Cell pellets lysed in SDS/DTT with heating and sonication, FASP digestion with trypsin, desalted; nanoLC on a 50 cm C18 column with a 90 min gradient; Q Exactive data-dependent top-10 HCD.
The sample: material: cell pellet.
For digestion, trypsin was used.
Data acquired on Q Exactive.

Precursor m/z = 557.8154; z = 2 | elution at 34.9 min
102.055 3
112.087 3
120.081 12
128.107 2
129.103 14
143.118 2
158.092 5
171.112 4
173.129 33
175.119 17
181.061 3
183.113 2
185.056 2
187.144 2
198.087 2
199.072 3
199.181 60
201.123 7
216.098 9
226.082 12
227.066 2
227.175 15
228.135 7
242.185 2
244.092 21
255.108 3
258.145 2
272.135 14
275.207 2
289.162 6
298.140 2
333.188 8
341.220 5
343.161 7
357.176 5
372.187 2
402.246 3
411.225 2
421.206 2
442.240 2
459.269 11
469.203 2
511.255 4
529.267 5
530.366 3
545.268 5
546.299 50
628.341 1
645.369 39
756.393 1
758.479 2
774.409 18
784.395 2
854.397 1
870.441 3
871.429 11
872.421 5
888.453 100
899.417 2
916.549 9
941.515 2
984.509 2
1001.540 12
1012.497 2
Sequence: IINEVSGINR
Probability correct: 99%
Runners-up: n/a
Mods: none | Monoisotopic mass: 1113.6142 Da | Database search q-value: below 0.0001 | Residues the ladder does not order: none
Fragment ions:
175.119	y1
289.162	y2
402.246	y3
459.269	y4
546.299	y5
645.369	y6
774.409	y7
888.453	y8
1001.540	y9
227.175	b2
341.220	b3
158.092	y1-NH3
272.135	y2-NH3
442.240	y4-NH3
529.267	y5-NH3
628.341	y6-NH3
756.393	y7-H2O
870.441	y8-H2O
871.429	y8-NH3
984.509	y9-NH3
199.181	a2
143.118	int. GI-CO
171.112	int. GI
216.098	int. NE-CO
226.082	int. NE-H2O
228.135	int. IN
244.092	int. NE
258.145	int. SGI
343.161	int. NEV
357.176	int. INE
372.187	int. SGIN
102.055	imm(E)
112.087	imm(R-NH3)